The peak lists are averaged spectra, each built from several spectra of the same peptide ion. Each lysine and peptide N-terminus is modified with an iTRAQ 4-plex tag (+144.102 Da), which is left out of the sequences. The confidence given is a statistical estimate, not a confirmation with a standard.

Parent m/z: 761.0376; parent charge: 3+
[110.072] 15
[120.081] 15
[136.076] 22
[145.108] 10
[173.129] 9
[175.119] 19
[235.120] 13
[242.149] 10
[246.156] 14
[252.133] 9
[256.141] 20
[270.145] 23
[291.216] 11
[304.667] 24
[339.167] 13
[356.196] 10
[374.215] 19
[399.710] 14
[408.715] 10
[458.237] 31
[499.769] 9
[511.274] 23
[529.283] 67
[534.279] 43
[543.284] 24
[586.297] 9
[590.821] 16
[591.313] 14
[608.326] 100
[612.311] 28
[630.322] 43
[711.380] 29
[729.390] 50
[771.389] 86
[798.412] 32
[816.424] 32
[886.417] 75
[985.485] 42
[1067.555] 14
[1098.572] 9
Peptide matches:
* PTDATVSLS(+79.97)SLVDYPHQAR (0.65)
* PTDATVSLSS(+79.97)LVDYPHQAR (0.25)
* PTDATVS(+79.97)LSSLVDYPHQAR (0.05)
Too few site-determining ions to place the modification firmly.
From protein: Rho GTPase-activating protein 45 (Arhgap45, Q3TBD2)
Matched peaks, taking the likeliest candidate: imm(H) = 110.072 | imm(Y) = 136.076 | intact tag = 145.108 | y1 = 175.119 | internal PH = 235.120 | y2 = 246.156 | y4^2+ = 256.141 | y5^2+ = 304.667 | y3 = 374.215 | b3 = 458.237 | y4 = 511.274 | y5 = 608.326 | b5-18 = 612.311 | b5 = 630.322 | b6-18 = 711.380 | b6 = 729.390 | y6 = 771.389 | b7-18 = 798.412 | b7 = 816.424 | y7 = 886.417 | y8 = 985.485 | y9 = 1098.572

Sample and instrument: The sample was obtained from Mus musculus. MS2 fragmentation method: HCD.